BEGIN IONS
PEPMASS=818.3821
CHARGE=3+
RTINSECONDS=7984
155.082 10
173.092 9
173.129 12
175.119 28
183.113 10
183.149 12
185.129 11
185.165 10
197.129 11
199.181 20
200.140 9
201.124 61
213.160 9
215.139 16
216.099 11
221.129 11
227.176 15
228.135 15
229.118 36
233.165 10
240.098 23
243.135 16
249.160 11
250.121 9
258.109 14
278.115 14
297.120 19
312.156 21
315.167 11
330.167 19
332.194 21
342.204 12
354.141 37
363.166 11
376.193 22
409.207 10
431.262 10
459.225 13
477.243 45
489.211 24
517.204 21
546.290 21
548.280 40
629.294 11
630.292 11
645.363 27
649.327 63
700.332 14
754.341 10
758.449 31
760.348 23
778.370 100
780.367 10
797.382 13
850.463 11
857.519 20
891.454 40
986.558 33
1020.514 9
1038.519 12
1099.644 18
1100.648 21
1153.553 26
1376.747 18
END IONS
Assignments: none
Proposed peptide: no peptide assigned
Precursor neutral mass: 2452.124 Da

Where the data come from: Protease for the digest: trypsin. Instrument | Q Exactive.